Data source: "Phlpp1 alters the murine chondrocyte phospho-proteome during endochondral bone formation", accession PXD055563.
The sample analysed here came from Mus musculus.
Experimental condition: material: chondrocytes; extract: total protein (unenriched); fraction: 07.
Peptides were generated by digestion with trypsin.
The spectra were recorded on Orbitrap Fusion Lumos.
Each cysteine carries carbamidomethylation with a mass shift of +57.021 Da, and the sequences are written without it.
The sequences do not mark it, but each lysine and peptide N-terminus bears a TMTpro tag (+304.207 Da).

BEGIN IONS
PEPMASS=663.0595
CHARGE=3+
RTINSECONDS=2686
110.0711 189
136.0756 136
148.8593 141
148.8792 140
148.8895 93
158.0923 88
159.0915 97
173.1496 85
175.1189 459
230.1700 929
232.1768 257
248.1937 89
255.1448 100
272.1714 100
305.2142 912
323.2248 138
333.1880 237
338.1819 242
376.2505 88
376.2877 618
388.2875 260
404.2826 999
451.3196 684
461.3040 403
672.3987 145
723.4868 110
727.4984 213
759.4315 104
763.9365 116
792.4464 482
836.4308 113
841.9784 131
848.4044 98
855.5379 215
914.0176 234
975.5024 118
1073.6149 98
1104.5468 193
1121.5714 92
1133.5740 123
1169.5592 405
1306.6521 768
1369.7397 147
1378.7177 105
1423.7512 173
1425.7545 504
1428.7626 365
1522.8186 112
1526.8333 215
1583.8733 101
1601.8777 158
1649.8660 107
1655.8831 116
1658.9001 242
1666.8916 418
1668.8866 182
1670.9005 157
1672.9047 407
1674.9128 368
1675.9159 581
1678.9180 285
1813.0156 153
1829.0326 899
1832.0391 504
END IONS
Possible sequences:
1. VGPNSSEEKK (firm)
Modified residues: only the fixed ones | Theoretical neutral mass: 1986.1567 Da | Share of listed intensity explained: 28% | Bonds covered: 7 of 9 | From protein: Fragile X messenger ribonucleoprotein 1 (Fmr1, P35922) | Residues whose order the peaks leave open: P3-N4, S6-E7
Fragment annotation: 305.2142 intact tag, 376.2877 a1+, 404.2826 b1+, 451.3196 y1+, 461.3040 b2+, 672.3987 b4+, 759.4315 b5+, 763.9365 y8++, 792.4464 y9++, 975.5024 b7+, 1104.5468 b8+, 1583.8733 y9+